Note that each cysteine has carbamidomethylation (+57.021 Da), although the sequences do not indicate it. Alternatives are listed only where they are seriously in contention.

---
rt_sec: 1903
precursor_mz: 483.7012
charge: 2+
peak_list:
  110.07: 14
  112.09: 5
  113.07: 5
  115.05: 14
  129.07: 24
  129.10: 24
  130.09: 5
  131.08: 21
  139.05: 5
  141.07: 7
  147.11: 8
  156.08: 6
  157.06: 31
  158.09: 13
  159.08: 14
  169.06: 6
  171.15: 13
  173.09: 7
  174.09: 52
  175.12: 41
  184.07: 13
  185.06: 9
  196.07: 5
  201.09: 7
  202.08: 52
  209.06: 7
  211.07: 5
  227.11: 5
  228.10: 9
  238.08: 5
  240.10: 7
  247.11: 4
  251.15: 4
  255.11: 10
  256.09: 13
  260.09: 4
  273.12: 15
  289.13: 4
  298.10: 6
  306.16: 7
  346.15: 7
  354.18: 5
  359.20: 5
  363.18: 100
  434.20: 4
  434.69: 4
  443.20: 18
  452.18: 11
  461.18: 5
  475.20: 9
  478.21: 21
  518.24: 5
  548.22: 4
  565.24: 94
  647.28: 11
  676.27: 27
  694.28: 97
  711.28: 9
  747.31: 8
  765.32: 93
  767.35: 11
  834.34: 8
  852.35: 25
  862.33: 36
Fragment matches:
m/z 363.18: y3+
m/z 694.28: y6+
m/z 565.24: y5+
m/z 765.32: y7+
m/z 202.08: b2+
m/z 174.09: a2+
m/z 175.12: y1+
m/z 676.27: y6-H2O+
m/z 852.35: y8+
m/z 478.21: y4+
m/z 131.08: internal SA-CO
m/z 273.12: b3+
m/z 159.08: internal SA
m/z 184.07: b2-H2O+
m/z 256.09: b3-NH3+
m/z 158.09: y1-NH3+
m/z 255.11: b3-H2O+
m/z 185.06: b2-NH3+
m/z 834.34: y8-H2O+
m/z 747.31: y7-H2O+
m/z 201.09: internal AE
m/z 346.15: y3-NH3+
m/z 306.16: y2+
m/z 141.07: internal SA-H2O
m/z 173.09: internal AE-CO
m/z 461.18: y4-NH3+
m/z 112.09: immonium R-NH3
m/z 289.13: y2-NH3+
m/z 548.22: y5-NH3+
m/z 260.09: internal SDG
ID: NSAESDGMR
Assignment confidence: 0.99
Calculated monoisotopic mass: 965.3873 Da
Error: +0.6 ppm
Intensity explained: 70%
Backbone bonds with an ion: 8 of 8
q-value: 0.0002
Observed mass: 965.388 Da
Stretches of unproven order: none

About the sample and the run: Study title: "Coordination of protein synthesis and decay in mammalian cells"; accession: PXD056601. Taxon: Mus musculus. Proteolysis was carried out with trypsin. Note that the data were acquired on Orbitrap Exploris 480 with HCD fragmentation.